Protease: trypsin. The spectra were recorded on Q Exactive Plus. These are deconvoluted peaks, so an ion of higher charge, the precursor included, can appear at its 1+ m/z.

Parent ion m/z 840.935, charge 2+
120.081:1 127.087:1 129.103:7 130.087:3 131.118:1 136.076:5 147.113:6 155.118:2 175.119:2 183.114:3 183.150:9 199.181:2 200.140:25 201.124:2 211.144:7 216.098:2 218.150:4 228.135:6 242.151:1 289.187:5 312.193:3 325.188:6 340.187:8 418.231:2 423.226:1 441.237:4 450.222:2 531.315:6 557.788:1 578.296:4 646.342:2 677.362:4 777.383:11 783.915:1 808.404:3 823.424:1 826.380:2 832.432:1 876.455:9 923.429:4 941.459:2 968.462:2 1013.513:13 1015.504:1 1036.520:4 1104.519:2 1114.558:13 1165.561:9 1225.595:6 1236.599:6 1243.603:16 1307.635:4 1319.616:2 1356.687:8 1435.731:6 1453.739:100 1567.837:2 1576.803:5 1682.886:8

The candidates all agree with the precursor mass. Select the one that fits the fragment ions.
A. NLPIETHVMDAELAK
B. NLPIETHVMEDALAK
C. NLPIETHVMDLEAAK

Answer: C, NLPIETHVMDLEAAK. Compare the matched b and y ions: 15 for A, 14 for B and 17 for C.

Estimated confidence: confident
Explained peaks: y1-H2O = 129.103 | y1-NH3 = 130.087 | y1 = 147.113 | LP-CO internal = 183.150 | a2 = 200.140 | y2-NH3 = 201.124 | LP internal = 211.144 | y2 = 218.150 | b2 = 228.135 | y3 = 289.187 | b3 = 325.188 | PIE internal = 340.187 | y4 = 418.231 | PIET internal = 441.237 | y5 = 531.315 | y10 2+ = 557.788 | PIETH internal = 578.296 | y6 = 646.342 | PIETHV internal = 677.362 | y7 = 777.383 | y14 2+ = 783.915 | y8 = 876.455 | y9 = 1013.513 | y10 = 1114.558 | y11-H2O = 1225.595 | y11 = 1243.603 | y12 = 1356.687 | y13-H2O = 1435.731 | y13 = 1453.739